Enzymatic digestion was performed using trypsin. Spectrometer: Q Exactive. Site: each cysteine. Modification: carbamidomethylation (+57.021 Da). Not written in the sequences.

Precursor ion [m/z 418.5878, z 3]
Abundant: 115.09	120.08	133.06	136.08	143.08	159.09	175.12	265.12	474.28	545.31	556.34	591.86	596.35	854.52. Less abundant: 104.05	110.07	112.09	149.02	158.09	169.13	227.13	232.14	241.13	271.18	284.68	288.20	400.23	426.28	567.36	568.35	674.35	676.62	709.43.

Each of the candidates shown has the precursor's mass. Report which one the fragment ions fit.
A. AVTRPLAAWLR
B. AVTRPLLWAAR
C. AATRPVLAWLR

C = AATRPVLAWLR. Count the b and y ions that match: 6 for A, 2 for B and 11 for C.

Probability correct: 0.99
Interpreted peaks: 112.09 = Imm-R-NH3; 115.09 = a(2); 143.08 = b(2); 158.09 = y(1)-NH3; 159.09 = Imm-W; 175.12 = y(1); 271.18 = y(2)-NH3; 288.20 = y(2); 400.23 = b(4); 474.28 = y(3); 545.31 = y(4); 556.34 = y(9)++; 568.35 = a(6); 591.86 = y(10)++; 596.35 = b(6); 709.43 = b(7); 854.52 = y(7)